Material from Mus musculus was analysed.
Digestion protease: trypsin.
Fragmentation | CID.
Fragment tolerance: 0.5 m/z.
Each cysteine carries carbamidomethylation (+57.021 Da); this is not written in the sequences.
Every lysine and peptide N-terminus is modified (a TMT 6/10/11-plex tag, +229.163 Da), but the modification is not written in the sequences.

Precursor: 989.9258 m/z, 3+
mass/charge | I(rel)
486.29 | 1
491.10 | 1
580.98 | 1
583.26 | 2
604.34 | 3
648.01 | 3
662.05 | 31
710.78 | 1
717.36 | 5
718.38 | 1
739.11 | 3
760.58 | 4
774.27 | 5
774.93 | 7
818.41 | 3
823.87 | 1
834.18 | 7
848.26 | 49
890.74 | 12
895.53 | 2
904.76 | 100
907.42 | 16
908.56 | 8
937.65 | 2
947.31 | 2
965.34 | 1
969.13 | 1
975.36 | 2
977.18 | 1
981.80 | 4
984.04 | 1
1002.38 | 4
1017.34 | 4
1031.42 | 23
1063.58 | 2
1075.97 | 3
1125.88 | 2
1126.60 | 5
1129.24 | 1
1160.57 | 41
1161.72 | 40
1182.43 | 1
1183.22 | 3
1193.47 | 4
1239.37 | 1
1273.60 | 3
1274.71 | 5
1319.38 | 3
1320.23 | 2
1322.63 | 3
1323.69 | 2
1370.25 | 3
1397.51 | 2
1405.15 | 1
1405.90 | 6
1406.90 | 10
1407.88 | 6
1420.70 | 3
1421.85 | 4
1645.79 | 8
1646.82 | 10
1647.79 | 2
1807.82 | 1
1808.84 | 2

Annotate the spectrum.
b12++ 904.76
b11++ 848.26
y11 1160.57
b7++ 662.05
b15++ 1031.42
y8 907.42
y16 isotope 1646.82
y16 1645.79
y8 isotope 908.56
b4 717.36
y17++ 1002.38
b14++ 981.80
y12 1273.60
b3 604.34
b7 1322.63
y13 1420.70
b5 818.41
b9++ 739.11
y22++ 1319.38
b12-H2O++ 895.53
b7 isotope 1323.69
y5 583.26
y10 1063.58
b4 isotope 718.38

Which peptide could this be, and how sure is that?
TCLITFKPGAFIPGVPVQPVVLR [0.99]

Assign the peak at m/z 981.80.
The signal at m/z 981.80 corresponds to b14++, namely the first 14 residues (TCLITFKPGAFIPG), charge 2+.

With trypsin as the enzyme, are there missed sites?
None.

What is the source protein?
Lysophosphatidylcholine acyltransferase 1 (Lpcat1, Q3TFD2), residues 215 to 237.

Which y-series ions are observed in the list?
y5, y8, y10, y11, y12, y13, y16, y17 and y22.